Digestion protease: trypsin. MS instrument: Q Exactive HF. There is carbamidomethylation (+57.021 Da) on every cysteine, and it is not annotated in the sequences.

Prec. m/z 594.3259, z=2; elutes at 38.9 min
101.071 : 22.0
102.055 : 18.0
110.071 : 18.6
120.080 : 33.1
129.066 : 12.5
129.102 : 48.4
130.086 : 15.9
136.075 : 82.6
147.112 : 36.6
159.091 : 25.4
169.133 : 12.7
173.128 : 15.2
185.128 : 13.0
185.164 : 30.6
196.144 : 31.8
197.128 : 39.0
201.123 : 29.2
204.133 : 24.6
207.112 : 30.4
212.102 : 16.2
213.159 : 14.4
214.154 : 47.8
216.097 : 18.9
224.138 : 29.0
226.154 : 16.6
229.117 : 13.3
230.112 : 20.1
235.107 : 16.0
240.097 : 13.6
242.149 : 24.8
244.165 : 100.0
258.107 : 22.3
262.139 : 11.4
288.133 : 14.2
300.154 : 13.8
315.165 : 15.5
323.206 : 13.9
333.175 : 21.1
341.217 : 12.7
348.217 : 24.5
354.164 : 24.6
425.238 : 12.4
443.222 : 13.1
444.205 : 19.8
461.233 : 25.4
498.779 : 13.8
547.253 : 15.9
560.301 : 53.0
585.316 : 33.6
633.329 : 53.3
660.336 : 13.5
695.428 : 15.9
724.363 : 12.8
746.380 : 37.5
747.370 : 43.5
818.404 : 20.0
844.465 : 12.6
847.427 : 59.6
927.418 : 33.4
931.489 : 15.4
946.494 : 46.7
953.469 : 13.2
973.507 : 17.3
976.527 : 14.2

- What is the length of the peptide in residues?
  10 residues.

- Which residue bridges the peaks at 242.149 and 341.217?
  The separation is 99.068, consistent with valine (V) at residue mass 99.068.

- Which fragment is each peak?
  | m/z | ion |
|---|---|
| 847.43 | y7 |
| 560.30 | y5 |
| 129.10 | y1-H2O |
| 214.15 | a2 |
| 946.49 | y8 |
| 746.38 | y6 |
| 147.11 | y1 |
| 585.32 | parent-H2O(2+) |
| 224.14 | b2-H2O |
| 159.09 | imm. W |
| 461.23 | y4 |
| 242.15 | b2 |
| 204.13 | y2 |
| 101.07 | a1 |
| 333.18 | y3 |
| 444.21 | y4-NH3 |
| 102.06 | imm. E |
| 130.09 | y1-NH3 |
| 315.17 | y3-H2O |
| 323.21 | b3-H2O |
| 443.22 | y4-H2O |
| 341.22 | b3 |
| 425.24 | b4-NH3 |

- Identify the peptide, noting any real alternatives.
  #1 QLVTWVQEGK	very high

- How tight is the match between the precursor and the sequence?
  Error +2.2 ppm vs. calculated m/z 594.3246.